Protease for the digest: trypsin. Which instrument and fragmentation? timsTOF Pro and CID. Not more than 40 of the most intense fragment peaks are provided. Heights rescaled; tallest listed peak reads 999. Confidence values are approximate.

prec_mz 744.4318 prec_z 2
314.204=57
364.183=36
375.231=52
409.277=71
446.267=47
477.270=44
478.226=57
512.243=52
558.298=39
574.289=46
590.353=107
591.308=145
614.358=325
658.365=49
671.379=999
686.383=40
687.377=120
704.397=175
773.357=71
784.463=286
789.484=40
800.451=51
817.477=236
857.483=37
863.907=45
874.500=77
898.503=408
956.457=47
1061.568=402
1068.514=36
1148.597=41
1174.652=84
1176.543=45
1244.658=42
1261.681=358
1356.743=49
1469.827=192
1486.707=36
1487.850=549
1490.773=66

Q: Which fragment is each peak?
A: 375.231 y3 | 446.267 y4 | 614.358 y6 | 671.379 y7 | 784.463 y8 | 898.503 y9 | 1061.568 y10 | 1174.652 y11 | 1261.681 y12 | 314.204 b3 | 590.353 b5 | 704.397 b6 | 817.477 b7 | 874.500 b8 | 1356.743 b13 | 1244.658 y12-NH3 | 409.277 b4-H2O | 686.383 b6-H2O | 800.451 b7-NH3 | 789.484 a7 | 1487.850 prec | 364.183 internal-SLY | 477.270 internal-ISLY | 478.226 internal-SLYN

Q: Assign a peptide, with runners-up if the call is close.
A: IISLYNIGPAASRL
P(correct): 0.99
Runners-up: n/a